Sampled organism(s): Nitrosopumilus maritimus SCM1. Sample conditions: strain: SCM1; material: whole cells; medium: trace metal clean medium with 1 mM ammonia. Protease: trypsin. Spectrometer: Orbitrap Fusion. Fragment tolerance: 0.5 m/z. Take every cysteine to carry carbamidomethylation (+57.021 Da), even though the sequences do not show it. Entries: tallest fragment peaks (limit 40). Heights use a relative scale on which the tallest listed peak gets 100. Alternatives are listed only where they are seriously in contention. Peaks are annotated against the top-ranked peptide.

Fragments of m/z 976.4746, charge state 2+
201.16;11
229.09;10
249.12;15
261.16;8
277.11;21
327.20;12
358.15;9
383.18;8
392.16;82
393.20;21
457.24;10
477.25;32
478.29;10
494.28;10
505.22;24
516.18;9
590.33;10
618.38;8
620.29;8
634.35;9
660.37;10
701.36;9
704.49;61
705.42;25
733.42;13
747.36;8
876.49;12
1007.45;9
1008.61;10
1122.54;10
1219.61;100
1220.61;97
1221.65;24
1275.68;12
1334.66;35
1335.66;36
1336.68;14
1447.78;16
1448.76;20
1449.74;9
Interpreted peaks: y4 494.28 | y6 704.49 | y8 876.49 | y9 1007.45 | y10 1122.54 | y11 1219.61 | y12 1334.66 | y13 1447.78 | b2 277.11 | b3 392.16 | b4 505.22 | b5 618.38 | b6 733.42 | a2 249.12 | a4 or y4-NH3 477.25 | a5 or y5-NH3 590.33 | b3 iso1 393.20 | y6 iso1 705.42 | y11 iso1 1220.61 | y12 iso1 1335.66
Top hit: FEDILDPDMGDPISFIK [99%]
Modified residues: none; Theoretical neutral mass: 1950.9285 Da; Matched intensity: 75%; Backbone bonds with an ion: 10 of 16; Protein: Helicase HerA central domain-containing protein (Nmar_1243, A9A1G0); Residues: 286-302; Protein's organism: Nitrosopumilus maritimus